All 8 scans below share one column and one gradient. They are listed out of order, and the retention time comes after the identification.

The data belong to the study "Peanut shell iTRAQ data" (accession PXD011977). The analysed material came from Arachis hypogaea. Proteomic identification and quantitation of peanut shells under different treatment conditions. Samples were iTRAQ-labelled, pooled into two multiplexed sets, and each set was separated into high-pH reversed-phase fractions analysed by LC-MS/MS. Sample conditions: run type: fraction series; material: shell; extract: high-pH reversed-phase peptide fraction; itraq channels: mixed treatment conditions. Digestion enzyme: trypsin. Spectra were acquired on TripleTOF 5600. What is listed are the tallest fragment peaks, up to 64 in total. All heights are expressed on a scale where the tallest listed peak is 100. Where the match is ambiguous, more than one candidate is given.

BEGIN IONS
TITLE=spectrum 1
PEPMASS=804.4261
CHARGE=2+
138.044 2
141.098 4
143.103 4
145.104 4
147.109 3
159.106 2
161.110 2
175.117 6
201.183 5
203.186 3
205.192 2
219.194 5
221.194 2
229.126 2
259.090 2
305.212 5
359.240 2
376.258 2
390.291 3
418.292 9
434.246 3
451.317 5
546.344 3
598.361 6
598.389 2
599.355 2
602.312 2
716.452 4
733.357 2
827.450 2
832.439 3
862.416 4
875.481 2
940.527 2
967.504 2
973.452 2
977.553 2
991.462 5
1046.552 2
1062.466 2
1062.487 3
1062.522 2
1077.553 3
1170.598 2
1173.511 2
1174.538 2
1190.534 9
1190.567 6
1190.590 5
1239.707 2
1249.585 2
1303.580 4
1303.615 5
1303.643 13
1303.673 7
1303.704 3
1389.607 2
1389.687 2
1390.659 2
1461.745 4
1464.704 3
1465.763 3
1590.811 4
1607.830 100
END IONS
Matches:
#1 (itraq8)-IQAEEMNELAR (almost certain)
Fragment annotation:
- 175.117: y1
- 229.126: y2-17
- 305.212: cleaved tag
- 359.240: y3
- 418.292: b1
- 733.357: y6
- 862.416: y7
- 875.481: b5
- 973.452: y8-18
- 991.462: y8
- 1062.487: y9
- 1173.511: y10-17
- 1190.534: y10
- 1249.585: b8
- 1607.830: precursor
RT: 17.6 min

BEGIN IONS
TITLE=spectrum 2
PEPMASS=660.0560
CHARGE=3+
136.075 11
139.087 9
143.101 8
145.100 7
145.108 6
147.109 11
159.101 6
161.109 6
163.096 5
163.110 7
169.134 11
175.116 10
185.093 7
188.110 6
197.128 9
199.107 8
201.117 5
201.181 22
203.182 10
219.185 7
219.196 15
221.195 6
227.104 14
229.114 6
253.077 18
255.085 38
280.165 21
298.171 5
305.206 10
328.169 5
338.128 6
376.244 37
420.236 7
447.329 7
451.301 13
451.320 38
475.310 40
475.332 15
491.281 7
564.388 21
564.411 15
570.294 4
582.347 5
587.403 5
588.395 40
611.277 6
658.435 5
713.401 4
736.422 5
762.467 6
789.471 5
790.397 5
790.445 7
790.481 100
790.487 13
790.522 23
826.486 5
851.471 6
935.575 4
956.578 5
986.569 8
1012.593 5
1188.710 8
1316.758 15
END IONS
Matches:
#1 (itraq8)-AVIAMPVTTPEIK(itraq8) (almost certain)
Fragment annotation:
- 328.169: int(MPV)
- 376.244: b1
- 447.329: a2
- 451.320: y1
- 475.310: b2
- 564.411: y2
- 588.395: b3
- 790.481: b5
- 790.487: y4
- 1188.710: b9
RT: 26.9 min

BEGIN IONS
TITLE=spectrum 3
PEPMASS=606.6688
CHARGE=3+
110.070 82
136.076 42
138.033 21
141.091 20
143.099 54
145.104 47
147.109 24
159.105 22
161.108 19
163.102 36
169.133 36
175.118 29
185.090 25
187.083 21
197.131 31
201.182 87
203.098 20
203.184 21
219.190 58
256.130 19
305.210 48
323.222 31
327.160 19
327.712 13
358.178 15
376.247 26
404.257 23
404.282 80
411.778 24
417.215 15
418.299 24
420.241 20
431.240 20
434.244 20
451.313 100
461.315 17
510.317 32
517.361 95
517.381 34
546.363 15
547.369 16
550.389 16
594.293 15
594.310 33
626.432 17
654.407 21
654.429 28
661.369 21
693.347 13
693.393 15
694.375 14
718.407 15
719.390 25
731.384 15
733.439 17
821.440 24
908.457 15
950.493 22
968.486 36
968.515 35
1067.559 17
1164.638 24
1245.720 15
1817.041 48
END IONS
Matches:
#1 (itraq8)-VLHPVFQVYGQAR (almost certain)
Fragment annotation:
- 110.070: H immonium
- 136.076: Y immonium
- 175.118: y1
- 327.712: b3(2+)
- 376.247: b4(2+)
- 404.282: b1
- 431.240: y4
- 517.361: b2
- 594.293: y5
- 626.432: a3
- 654.429: b3
- 821.440: y7
- 968.486: y8
- 1067.559: y9
- 1164.638: y10
RT: 23.1 min

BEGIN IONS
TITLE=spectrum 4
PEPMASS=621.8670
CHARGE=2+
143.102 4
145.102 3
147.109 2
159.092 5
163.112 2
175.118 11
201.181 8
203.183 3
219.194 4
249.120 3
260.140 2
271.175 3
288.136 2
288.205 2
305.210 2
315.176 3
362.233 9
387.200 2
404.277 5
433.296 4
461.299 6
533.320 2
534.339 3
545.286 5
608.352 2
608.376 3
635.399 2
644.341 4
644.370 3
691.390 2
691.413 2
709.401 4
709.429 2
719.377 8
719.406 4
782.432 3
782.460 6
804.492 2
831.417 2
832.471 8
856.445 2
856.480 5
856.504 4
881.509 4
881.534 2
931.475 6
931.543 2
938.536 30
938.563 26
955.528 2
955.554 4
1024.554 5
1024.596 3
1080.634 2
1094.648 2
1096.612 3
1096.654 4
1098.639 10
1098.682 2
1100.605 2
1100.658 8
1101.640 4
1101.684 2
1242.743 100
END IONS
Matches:
#1 (itraq8)-GVFTFVLR (almost certain)
Fragment annotation:
- 175.118: y1
- 271.175: y2-17
- 288.205: y2
- 362.233: b1
- 461.299: b2
- 534.339: y4
- 608.376: b3
- 635.399: y5
- 691.413: b4-18
- 709.429: b4
- 782.460: y6
- 856.480: b5
- 881.534: y7
- 955.554: b6
RT: 39.4 min

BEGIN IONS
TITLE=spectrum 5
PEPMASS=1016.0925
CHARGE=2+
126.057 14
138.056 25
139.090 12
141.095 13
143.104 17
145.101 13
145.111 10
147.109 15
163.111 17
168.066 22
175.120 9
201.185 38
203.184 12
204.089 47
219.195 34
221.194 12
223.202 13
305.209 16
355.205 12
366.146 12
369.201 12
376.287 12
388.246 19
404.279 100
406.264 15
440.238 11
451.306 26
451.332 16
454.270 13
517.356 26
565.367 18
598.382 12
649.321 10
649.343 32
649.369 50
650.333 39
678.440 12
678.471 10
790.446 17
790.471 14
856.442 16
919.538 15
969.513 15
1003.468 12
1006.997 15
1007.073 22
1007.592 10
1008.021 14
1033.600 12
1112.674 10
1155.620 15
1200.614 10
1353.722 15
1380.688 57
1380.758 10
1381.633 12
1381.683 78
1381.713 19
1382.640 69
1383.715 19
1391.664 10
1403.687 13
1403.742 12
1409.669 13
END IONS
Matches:
#1 (itraq8)-VLGTDELSAYLNK(itraq8) (almost certain)
Fragment annotation:
- 376.287: a1
- 404.279: b1
- 517.356: b2
- 565.367: y2
- 678.440: y3
- 790.471: b5
- 1007.073: precursor-18(2+)
- 1112.674: y7
- 1353.722: b10
RT: 37.3 min

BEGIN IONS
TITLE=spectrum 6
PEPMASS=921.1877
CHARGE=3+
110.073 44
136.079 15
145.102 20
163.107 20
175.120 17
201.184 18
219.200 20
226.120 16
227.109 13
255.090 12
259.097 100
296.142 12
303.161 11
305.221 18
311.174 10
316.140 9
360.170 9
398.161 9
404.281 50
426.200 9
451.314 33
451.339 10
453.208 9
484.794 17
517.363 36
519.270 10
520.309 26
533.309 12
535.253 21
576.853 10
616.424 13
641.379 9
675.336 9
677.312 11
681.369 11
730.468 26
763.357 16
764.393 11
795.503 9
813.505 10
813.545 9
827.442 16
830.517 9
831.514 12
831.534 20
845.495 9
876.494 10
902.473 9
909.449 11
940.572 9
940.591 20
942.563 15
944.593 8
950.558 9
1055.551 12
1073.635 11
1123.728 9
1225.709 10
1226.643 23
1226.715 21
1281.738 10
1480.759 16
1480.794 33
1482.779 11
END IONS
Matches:
#1 (itraq8)-VIVNTHAIEPQSLVEFFGTLSR (almost certain)
Fragment annotation:
- 110.073: H immonium
- 175.120: y1
- 404.281: b1
- 484.794: b6(2+)
- 517.363: b2
- 519.270: y9-18(2+)
- 520.309: b7(2+)
- 533.309: y5
- 576.853: b8(2+)
- 616.424: b3
- 641.379: b9(2+)
- 730.468: b4
- 813.505: b5-18
- 827.442: y7
- 831.534: b5
- 950.558: b6-18
- 1055.551: y9
- 1281.738: b9
- 1480.794: y13
RT: 55.5 min

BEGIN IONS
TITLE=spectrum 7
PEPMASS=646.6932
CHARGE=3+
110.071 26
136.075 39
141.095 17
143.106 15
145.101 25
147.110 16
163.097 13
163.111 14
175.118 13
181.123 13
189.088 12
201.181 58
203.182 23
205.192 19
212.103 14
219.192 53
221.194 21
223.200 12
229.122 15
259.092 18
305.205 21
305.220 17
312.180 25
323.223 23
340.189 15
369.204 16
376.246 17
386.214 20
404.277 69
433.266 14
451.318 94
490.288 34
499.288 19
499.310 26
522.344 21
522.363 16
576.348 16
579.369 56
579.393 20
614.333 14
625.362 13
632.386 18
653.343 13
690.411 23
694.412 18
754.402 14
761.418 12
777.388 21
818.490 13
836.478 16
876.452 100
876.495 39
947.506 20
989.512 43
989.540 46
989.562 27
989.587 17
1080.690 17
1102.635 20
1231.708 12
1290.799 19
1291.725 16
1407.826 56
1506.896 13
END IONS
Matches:
#1 (itraq8)-VLDEDLIEQGAK(itraq8) (almost certain)
Fragment annotation:
- 404.277: b1
- 451.318: y1
- 522.363: y2
- 579.369: y3
- 632.386: b3
- 690.411: y4-17
- 761.418: b4
- 836.478: y5
- 876.452: b5
- 989.540: b6
- 1102.635: b7
RT: 25.2 min

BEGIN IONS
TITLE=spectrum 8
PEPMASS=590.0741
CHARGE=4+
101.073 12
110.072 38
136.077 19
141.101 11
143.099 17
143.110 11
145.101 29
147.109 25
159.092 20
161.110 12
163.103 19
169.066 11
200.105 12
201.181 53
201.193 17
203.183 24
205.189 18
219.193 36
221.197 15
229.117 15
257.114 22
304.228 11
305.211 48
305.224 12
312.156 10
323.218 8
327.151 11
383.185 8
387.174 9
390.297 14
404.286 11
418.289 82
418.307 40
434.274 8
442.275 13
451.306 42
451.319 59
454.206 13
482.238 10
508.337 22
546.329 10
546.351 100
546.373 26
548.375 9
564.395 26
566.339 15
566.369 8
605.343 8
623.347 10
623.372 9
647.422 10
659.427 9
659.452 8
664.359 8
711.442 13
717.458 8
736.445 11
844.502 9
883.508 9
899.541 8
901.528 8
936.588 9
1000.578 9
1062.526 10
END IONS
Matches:
#1 (itraq8)-IQLGQGSAAQVTSTM(ox)LK(itraq8) (almost certain)
Fragment annotation:
- 305.211: cleaved tag
- 390.297: a1
- 418.289: b1
- 451.319: y1
- 546.351: b2
- 564.395: y2
- 605.343: y8-18(2+)
- 659.427: b3
- 711.442: y3
- 844.502: b5
- 883.508: b6-18
- 901.528: b6
- 1000.578: y6
RT: 20.3 min